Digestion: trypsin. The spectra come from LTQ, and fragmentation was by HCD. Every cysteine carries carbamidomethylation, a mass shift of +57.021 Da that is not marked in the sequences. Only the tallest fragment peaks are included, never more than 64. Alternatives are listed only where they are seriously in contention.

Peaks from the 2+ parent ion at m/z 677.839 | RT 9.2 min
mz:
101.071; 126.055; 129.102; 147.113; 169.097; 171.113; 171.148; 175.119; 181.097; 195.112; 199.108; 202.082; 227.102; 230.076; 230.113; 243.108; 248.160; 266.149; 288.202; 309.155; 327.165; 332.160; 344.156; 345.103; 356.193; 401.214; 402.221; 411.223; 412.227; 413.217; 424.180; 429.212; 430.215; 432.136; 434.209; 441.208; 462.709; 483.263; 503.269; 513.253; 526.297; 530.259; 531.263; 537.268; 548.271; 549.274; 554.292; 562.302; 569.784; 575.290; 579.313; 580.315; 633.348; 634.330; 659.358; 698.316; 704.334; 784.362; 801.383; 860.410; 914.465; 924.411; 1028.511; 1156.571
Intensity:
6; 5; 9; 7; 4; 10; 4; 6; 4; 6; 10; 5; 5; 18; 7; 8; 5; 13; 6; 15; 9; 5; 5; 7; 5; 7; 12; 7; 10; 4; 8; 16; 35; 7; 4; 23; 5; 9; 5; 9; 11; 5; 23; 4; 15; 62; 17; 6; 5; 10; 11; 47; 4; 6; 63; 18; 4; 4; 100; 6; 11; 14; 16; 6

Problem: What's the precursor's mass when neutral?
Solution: Neutral mass = 2 × (m/z − 1.00728) = 1353.663 Da.

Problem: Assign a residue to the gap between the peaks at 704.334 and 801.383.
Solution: The distance between the peaks is 97.049, which fits the residue mass of proline (P), 97.053.

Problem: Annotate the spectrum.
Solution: y1 +R = 175.119; y5 = 575.290; y6 +E = 704.334; y7 +P = 801.383; y8 +L = 914.465; y9 +N = 1028.511; y10 +Q = 1156.571; b2 +PT = 199.108; b3 +Q = 327.165; b4 +N = 441.208; b5 +L = 554.292; y6-17^2 = 344.156; y7-17 = 784.362; y10-18^2 = 569.784; b2-18 = 181.097; b3-18 = 309.155; b4-17 = 424.180; b5-17 = 537.268; a2 = 171.113; a5 = 526.297; int(QNL) = 356.193; immonium Q = 101.071

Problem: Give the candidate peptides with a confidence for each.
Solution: PTQNLPEGQQSR
Confidence: confident, 99%
Competing matches: none

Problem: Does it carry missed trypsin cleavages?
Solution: The peptide contains none.

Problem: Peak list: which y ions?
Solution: y1, y5, y6, y7, y8, y9 and y10.